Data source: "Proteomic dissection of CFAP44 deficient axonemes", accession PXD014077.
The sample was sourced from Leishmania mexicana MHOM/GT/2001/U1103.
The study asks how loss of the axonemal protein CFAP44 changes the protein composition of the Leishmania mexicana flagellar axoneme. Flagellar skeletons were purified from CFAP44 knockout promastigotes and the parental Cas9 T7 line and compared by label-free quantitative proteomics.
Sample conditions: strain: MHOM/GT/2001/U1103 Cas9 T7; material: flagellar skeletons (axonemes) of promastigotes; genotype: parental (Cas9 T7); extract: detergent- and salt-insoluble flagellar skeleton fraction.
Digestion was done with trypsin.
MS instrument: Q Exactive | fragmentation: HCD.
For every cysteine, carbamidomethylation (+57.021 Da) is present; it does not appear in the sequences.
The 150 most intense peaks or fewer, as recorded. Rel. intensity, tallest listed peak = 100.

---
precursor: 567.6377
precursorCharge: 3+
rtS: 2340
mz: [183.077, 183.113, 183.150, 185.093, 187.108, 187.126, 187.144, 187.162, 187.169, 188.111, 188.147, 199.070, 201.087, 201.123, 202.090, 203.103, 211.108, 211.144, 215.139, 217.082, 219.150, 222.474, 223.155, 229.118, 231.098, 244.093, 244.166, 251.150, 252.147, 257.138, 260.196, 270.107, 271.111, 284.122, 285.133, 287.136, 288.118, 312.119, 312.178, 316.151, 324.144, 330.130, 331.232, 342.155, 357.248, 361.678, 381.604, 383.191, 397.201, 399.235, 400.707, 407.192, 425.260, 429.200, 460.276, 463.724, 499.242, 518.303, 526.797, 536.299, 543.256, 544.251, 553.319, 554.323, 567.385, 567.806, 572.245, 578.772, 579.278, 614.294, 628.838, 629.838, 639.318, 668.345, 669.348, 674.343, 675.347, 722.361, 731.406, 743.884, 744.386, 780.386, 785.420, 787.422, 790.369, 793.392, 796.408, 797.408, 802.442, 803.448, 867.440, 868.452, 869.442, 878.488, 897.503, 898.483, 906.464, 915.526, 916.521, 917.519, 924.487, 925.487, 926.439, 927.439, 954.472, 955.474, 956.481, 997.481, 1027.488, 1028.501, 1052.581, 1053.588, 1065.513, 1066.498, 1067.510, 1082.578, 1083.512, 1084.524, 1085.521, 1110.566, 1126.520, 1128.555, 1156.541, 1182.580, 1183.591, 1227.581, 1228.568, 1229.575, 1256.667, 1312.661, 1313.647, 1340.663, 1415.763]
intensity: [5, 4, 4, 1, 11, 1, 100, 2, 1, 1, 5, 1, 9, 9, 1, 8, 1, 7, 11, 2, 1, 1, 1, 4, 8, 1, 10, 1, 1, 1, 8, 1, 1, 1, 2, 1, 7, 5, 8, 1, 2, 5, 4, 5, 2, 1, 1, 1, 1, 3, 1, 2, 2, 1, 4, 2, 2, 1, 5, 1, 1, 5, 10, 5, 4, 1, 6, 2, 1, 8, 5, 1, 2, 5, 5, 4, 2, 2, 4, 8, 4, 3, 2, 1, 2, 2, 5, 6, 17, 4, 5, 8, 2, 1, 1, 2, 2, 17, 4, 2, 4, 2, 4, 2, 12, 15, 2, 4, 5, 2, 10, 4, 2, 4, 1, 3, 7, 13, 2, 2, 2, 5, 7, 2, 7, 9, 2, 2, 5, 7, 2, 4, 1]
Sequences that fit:
- TITEGFHIARDEALK | 99%
Modified residues: none
Calculated monoisotopic mass: 1699.8893 Da
Error: +1.1 ppm
Matched intensity: 37%
Cleavages seen: 9 of 14
Protein: Chaperonin TCP20 (LMXM_13_1660, E9APJ0)
Residues: 118-132
Organism: Leishmania mexicana
Neutral mass: 1699.891 Da
Order not shown by the fragments: T1-I2, T3-E4, G5-F6, R10-D11, L14-K15
Explained peaks:
187.144,a2
215.139,b2
260.196,y2
270.107,int(TEG-H2O)
288.118,int(TEG)
331.232,y3
342.155,int(GFH)
429.200,int(DEAL)
460.276,y4
526.797,y9²⁺
628.838,y11²⁺
731.406,y6
743.884,y13²⁺
744.386,y13²⁺+i
785.420,y7-NH3
802.442,y7
803.448,y7+i
897.503,y8-H2O
915.526,y8
916.521,y8+i
917.519,y8+2i
1052.581,y9
1053.588,y9+i
1256.667,y11
Probably co-isolated: SVEAEVESAQDQLHR, charge 3, m/z 566.61; its peaks: b2 187.108, y2 312.178, b3 316.151, y3 425.260, y4 553.319, y5 668.345, y6 796.408, y7 867.440, y8 954.472, y9 1083.512, y10 1182.580